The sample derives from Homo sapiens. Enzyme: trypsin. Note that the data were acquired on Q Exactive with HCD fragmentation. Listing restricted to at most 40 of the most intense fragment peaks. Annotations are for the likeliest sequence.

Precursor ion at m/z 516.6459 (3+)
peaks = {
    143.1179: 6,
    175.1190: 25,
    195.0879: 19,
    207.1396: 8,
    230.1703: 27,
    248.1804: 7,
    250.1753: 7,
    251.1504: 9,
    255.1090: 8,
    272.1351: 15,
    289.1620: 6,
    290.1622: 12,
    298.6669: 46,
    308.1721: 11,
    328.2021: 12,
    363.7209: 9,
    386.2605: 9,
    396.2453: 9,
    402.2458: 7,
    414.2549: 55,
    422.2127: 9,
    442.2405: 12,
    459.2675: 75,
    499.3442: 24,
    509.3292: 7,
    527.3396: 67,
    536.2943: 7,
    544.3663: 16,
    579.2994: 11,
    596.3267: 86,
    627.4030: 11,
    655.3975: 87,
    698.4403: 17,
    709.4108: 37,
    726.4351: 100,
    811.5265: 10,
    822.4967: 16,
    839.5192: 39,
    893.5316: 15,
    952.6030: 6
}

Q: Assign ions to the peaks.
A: 175.1190 y1 +R, 289.1620 y2 +N, 402.2458 y3 +L, 459.2675 y4 +G, 596.3267 y5 +H, 298.6669 y5++, 709.4108 y6 +I, 822.4967 y7 +L, 893.5316 y8 +A, 414.2549 b2 +[TMT6plex]-PS, 527.3396 b3 +I, 655.3975 b4 +Q, 726.4351 b5 +A, 839.5192 b6 +L, 952.6030 b7 +I, 272.1351 y2-NH3, 442.2405 y4-NH3, 579.2994 y5-NH3, 396.2453 b2-H2O, 509.3292 b3-H2O, 386.2605 a2, 499.3442 a3, 627.4030 a4, 698.4403 a5, 811.5265 a6, 195.0879 internal HG, 251.1504 internal IH, 308.1721 internal IHG, 422.2127 internal HGLN, 230.1703 cleaved tag

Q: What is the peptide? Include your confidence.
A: [TMT6plex]-PSIQALIHGLNR, 99%

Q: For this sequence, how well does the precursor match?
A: The error is +0.8 ppm, given a calculated m/z of 516.6455.

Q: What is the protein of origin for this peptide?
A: 26S proteasome non-ATPase regulatory subunit 14 (PSMD14, O00487), residues 187 to 198.

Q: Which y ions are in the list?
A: y1, y2, y3, y4, y5, y6, y7 and y8.

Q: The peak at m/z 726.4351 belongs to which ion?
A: The peak at m/z 726.4351 is assigned to b5, which represents the first 5 residues (PSIQA), charge 1+.